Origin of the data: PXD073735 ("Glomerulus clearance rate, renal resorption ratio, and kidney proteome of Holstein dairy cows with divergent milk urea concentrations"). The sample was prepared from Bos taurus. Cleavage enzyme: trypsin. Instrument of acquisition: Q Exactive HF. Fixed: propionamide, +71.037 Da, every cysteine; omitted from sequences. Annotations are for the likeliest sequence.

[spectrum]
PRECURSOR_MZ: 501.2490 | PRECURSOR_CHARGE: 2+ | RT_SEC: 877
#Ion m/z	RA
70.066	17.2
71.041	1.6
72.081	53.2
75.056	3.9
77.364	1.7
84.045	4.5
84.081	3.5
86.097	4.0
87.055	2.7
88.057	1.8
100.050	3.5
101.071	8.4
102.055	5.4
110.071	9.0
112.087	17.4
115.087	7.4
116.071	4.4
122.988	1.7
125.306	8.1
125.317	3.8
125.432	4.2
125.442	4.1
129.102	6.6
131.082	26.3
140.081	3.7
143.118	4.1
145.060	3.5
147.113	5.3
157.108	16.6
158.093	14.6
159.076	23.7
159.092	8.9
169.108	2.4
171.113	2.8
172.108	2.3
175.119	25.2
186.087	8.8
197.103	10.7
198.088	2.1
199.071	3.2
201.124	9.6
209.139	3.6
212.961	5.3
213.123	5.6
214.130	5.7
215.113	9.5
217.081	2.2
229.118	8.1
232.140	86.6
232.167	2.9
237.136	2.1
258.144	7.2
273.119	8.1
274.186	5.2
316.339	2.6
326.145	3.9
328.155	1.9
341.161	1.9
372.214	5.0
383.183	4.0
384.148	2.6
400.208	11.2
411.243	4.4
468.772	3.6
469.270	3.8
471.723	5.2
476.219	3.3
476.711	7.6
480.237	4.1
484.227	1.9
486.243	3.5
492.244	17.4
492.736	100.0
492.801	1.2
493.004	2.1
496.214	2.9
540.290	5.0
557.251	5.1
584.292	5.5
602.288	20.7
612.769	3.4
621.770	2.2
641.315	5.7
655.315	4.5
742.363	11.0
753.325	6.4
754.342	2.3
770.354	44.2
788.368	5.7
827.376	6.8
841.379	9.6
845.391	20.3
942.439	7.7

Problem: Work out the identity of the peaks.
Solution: y1 +R = 175.119, y2 +G = 232.140, y6 = 602.288, y7 +W = 788.368, y8 +G = 845.391, b2 +RG = 214.130, b3 +W = 400.208, b5 +PS = 584.292, b6 +G = 641.315, b7 +E = 770.354, b8 +G = 827.376, y1-H2O = 157.108, y1-NH3 = 158.093, y2-NH3 = 215.113, b2-NH3 = 197.103, b3-NH3 = 383.183, b4-NH3 = 480.237, b7-NH3 = 753.325, a3 = 372.214, a7 = 742.363, precursor-H2O++ = 492.244, precursor-NH3++ = 492.736, internal SG = 145.060, internal GWP = 341.161, imm(P) = 70.066, imm(E-H2O) = 84.045, imm(E) = 102.055, imm(R-NH3) = 112.087, imm(W) = 159.092

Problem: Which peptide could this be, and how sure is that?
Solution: RGWPSGEGR
How sure: 99%

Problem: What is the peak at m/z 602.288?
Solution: The peak at m/z 602.288 belongs to y6, i.e. the last 6 residues (PSGEGR), charge 1+.

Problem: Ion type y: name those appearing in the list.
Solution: y1, y2, y6, y7 and y8.

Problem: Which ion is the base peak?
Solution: The peak at m/z 492.736 belongs to precursor-NH3++, i.e. the whole peptide after loss of ammonia.